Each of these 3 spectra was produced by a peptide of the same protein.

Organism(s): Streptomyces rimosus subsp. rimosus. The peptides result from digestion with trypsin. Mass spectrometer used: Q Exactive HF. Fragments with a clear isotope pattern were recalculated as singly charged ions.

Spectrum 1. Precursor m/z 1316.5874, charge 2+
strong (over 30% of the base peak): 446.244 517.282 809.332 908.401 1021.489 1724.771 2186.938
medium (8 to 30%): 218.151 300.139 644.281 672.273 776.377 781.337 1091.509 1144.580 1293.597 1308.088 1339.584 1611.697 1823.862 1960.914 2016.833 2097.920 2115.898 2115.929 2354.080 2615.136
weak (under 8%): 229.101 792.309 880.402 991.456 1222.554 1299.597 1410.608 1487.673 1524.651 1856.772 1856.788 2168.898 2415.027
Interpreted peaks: 446.244 is y4; 2186.938 is b20; 908.401 is b8; 517.282 is y5; 1724.771 is y16; 809.332 is b7; 1021.489 is b9; 2354.080 is y22; 1611.697 is y15; 672.273 is b6; 1308.088 is precursor-NH3++; 1823.862 is y17; 1960.914 is y18; 2016.833 is b18; 218.151 is y2; 781.337 is a7; 644.281 is a6; 2115.898 is b19; 1091.509 is b10-NH3; 2097.920 is b19-H2O; 1339.584 is y12; 300.139 is int(APM); 776.377 is y7; 1293.597 is b12; 2415.027 is b22; 1524.651 is y14; 1410.608 is y13; 880.402 is a8; 2168.898 is b20-H2O; 1856.788 is b17; 991.456 is y9; 229.101 is int(PM); 1222.554 is b11; 792.309 is b7-NH3
Best hit: YDAANHHVISNASC(+57.02)TTNC(+57.02)VAPMAK
ID confidence: 99%

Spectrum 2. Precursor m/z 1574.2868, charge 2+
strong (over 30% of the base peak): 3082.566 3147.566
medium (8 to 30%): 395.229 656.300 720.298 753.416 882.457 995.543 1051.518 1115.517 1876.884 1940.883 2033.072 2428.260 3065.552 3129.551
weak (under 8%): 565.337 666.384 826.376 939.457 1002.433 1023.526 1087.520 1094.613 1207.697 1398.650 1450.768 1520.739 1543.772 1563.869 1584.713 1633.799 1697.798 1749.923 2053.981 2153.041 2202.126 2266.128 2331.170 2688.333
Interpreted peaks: 3147.566 is precursor; 1115.517 is b10; 2428.260 is y23; 720.298 is b6; 1051.518 is b10-CH4SO; 395.229 is y3; 753.416 is y7; 882.457 is y8; 1940.883 is b18; 656.300 is b6-CH4SO; 995.543 is y9; 2033.072 is y19; 1876.884 is b18-CH4SO; 1207.697 is y11; 565.337 is y5; 2153.041 is b20; 2331.170 is b22-CH4SO; 2202.126 is b21-CH4SO; 666.384 is y6; 1002.433 is b9; 1094.613 is y10; 1087.520 is a10; 1697.798 is b15; 2266.128 is b21; 1584.713 is b14; 2053.981 is b19; 1749.923 is y17; 1563.869 is y15; 1398.650 is b12; 1633.799 is b15-CH4SO
Best hit: TM(+15.99)AERDPANLPWGELGADIVIESTGIFTK
ID confidence: 99%

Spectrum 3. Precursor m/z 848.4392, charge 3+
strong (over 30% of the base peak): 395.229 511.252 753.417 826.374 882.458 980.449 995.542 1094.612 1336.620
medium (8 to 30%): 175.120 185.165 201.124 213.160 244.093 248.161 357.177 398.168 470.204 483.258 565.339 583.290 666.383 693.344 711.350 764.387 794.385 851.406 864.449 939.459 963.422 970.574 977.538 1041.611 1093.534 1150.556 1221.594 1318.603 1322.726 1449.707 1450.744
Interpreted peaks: 995.542 is y9; 1336.620 is b13; 882.458 is y8; 1094.612 is y10; 511.252 is b5; 753.417 is y7; 395.229 is y3; 980.449 is b9; 398.168 is b4; 864.449 is y8-H2O; 565.339 is y5; 666.383 is y6; 470.204 is int(PWGE); 1150.556 is b11; 357.177 is int(GELG); 1093.534 is b10; 248.161 is y2; 244.093 is int(GAD); 1221.594 is b12; 794.385 is b7; 1449.707 is b14; 583.290 is int(PWGEL); 185.165 is int(IV-CO); 977.538 is y9-H2O; 1322.726 is y12; 483.258 is a5; 963.422 is b9-NH3; 213.160 is int(IV); 1318.603 is b13-H2O; 851.406 is b8
Best hit: DPANLPWGELGADIVIESTGIFTK
ID confidence: 95%

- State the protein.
  Glyceraldehyde-3-phosphate dehydrogenase 2 (gap2, A0ABY3Z951).

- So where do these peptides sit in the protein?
  TMAERDPANLPWGELGADIVIESTGIFTK (75-103), DPANLPWGELGADIVIESTGIFTK (80-103), YDAANHHVISNASCTTNCVAPMAK (140-163).

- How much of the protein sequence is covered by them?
  16% coverage, from 53 of 334 residues.